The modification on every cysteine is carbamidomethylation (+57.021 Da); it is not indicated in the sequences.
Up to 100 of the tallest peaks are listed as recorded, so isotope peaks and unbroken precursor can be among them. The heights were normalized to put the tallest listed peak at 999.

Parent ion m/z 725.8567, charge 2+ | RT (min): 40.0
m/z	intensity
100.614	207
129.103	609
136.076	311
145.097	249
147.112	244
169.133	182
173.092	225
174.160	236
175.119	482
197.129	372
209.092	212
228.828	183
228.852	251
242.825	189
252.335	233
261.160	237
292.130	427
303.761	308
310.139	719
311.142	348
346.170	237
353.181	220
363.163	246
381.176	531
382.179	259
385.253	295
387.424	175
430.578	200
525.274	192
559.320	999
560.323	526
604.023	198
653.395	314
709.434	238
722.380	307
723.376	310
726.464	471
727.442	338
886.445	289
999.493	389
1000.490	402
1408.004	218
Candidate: [-17.0265]-QPTAANYYPVTSR (highly likely)
Modified residues: cyclisation to pyroglutamate on the N-terminus | Formula: C65H95N17O21 | Precursor error: +6.9 ppm | Share of listed intensity explained: 56% | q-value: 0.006
What each peak is:
136.076 → imm Y
145.097 → internal-TA-CO
169.133 → internal-PV-CO
173.092 → internal-TA
175.119 → y1
197.129 → internal-PV
209.092 → b2
292.130 → b3-H2O
310.139 → b3
311.142 → b3 M+1
346.170 → y3-NH3
353.181 → y6-NH3++
363.163 → b4-H2O
381.176 → b4
382.179 → b4 M+1
559.320 → y5
560.323 → y5 M+1
722.380 → y6
999.493 → y8
1000.490 → y8 M+1

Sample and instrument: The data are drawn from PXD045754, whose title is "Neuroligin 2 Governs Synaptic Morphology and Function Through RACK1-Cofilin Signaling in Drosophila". The sample was sourced from Drosophila melanogaster. Sample conditions: extract: affinity pull-down. Digest: trypsin. Data were collected with HCD fragmentation on Q Exactive.